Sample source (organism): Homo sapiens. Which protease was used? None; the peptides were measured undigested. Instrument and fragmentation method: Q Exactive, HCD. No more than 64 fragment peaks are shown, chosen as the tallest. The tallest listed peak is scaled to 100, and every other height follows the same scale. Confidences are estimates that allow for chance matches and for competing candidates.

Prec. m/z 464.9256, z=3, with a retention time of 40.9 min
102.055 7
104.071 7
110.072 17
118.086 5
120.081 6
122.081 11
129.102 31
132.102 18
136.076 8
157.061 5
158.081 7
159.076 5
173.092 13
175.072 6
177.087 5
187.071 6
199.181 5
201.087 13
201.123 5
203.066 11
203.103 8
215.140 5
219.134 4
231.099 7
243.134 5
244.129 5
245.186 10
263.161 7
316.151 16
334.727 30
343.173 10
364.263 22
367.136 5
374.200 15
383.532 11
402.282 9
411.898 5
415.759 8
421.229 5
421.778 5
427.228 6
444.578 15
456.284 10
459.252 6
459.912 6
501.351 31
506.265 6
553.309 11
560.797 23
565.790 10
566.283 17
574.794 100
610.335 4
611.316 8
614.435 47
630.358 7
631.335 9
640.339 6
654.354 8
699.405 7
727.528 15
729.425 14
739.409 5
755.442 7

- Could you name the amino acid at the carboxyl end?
  Residue: leucine or isoleucine (L/I).

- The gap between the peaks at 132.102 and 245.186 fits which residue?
  Observed difference: 113.084. Matching residue: leucine or isoleucine (L/I). Residue mass: 113.084.

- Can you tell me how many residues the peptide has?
  Its length is 12 residues.

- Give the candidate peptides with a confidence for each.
  GERPLTKDNHLL (almost certain)

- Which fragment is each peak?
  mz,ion
102.055,imm E
110.072,imm H
132.102,y1
159.076,a2
187.071,b2
245.186,y2
343.173,b3
367.136,int DNH
459.252,p-NH3+++
506.265,b9++
553.309,b5
565.790,b10-H2O++
566.283,b10-NH3++
574.794,b10++
611.316,y5
631.335,b11++
654.354,b6
739.409,y6
Apparently also in the isolation window: SDILVRKV, 2+, precursor 465.29. Ions: y1 118.086, b2 203.066, b3 316.151, y3 402.282, y4 501.351, y5 614.435